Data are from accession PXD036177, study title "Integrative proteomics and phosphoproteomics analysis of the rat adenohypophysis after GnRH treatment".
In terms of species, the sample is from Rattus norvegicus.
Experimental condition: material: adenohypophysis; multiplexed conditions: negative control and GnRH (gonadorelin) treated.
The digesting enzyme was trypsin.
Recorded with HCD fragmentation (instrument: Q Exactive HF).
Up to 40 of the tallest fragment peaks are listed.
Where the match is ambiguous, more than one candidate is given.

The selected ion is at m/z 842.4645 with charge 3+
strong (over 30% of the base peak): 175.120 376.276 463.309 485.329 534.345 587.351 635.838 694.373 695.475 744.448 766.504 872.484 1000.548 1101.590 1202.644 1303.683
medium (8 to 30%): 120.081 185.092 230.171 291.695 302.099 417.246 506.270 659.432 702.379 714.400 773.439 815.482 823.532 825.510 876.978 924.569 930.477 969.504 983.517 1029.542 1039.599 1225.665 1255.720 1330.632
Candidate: (+229.16)-GIFPEPERDPVIQIC(+57.02)SLGLR
ID confidence: tentative, 60%
Measured neutral mass: 2524.372 Da
Identified fragments: 175.120 [y1 +R]; 1255.720 [y11]; 876.978 [y15(2+)]; 773.439 [b5]; 635.838 [b9(2+)]; 120.081 [immonium F]; 230.171 [intact tag]
Likely co-fragmented peptide: (+229.16)-GVVPLAGTDGETTTQGLDGLLER (3+, m/z 843.46): 417.246 [y3]; 485.329 [b3]; 587.351 [y5]; 702.379 [y6]; 766.504 [b6]; 823.532 [b7]; 872.484 [y8]; 924.569 [b8]; 1000.548 [y9]; 1039.599 [b9]; 1101.590 [y10]; 1202.644 [y11]; 1225.665 [b11]; 1303.683 [y12]